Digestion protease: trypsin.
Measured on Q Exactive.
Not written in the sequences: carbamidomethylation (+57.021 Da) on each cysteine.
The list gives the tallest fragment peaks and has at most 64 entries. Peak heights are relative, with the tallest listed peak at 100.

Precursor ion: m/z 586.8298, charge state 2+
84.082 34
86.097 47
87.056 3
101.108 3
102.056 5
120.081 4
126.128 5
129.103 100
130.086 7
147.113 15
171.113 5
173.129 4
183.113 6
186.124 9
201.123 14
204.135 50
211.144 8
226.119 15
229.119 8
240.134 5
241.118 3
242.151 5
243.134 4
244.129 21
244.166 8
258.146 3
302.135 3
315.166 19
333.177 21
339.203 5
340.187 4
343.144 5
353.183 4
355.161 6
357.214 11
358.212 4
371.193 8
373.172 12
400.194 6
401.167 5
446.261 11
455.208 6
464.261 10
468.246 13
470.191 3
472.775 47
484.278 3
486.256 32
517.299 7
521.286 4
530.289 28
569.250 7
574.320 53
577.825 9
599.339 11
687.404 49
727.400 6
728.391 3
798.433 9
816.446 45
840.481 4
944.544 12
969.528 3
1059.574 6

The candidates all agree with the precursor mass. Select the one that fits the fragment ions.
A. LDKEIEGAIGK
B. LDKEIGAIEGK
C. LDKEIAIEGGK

B, i.e. LDKEIGAIEGK.

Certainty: almost certain, 99%
Marked peaks: 84.082 -> imm. K-NH3, 86.097 -> imm. L/I, 101.108 -> imm. K, 102.056 -> imm. E, 129.103 -> y1-H2O+, 130.086 -> y1-NH3+, 147.113 -> y1+, 171.113 -> int(IG), 186.124 -> y2-H2O+, 201.123 -> a2+, 204.135 -> y2+, 229.119 -> b2+, 240.134 -> int(KE-H2O), 242.151 -> int(IGA), 243.134 -> int(EI), 244.129 -> int(DK), 258.146 -> int(KE), 315.166 -> y3-H2O+, 333.177 -> y3+, 339.203 -> b3-H2O+, 340.187 -> b3-NH3+, 355.161 -> int(DKE-H2O), 357.214 -> b3+, 358.212 -> b3+ isotope, 371.193 -> int(EIGA), 373.172 -> int(DKE), 446.261 -> y4+, 464.261 -> y9-NH3++, 468.246 -> b4-H2O+, 472.775 -> y9++, 486.256 -> b4+, 517.299 -> y5+, 521.286 -> y10-H2O++, 530.289 -> y10++, 574.320 -> y6+, 577.825 -> precursor-H2O++, 599.339 -> b5+, 687.404 -> y7+, 727.400 -> b7+, 798.433 -> y8-H2O+, 816.446 -> y8+, 840.481 -> b8+, 944.544 -> y9+, 969.528 -> b9+, 1059.574 -> y10+